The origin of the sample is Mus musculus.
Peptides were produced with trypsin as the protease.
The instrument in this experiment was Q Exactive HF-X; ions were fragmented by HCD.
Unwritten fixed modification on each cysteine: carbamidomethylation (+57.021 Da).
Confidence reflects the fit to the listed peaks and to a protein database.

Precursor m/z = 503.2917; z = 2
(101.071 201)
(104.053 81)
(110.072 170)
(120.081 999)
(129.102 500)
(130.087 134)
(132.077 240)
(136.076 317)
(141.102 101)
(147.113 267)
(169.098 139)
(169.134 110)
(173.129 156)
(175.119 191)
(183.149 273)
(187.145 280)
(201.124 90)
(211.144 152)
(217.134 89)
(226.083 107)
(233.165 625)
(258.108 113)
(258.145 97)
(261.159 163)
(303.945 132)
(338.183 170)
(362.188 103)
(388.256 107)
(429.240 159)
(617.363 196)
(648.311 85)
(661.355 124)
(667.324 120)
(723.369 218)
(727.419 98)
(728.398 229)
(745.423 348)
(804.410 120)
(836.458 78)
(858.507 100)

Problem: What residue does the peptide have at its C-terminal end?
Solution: Lysine (K)

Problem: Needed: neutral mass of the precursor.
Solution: 1004.569 Da, i.e. (m/z − 1.00728) × 2.

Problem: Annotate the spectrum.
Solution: Imm-F 120.08, a2 233.17, y1-H2O 129.10, y6 745.42, y1 147.11, y6-NH3 728.40, Imm-Q 101.07, y5 617.36, b2 261.16, y1-NH3 130.09, y3 388.26, y7 858.51, y2-NH3 258.15

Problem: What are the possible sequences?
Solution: FLQTQLQK - confident

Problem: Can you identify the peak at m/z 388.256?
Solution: The peak at m/z 388.256 belongs to y3, i.e. the last 3 residues (LQK), charge 1+.

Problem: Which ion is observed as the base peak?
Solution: m/z 120.081 is assigned as Imm-F, that is, the immonium ion of phenylalanine.

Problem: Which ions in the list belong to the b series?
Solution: b2.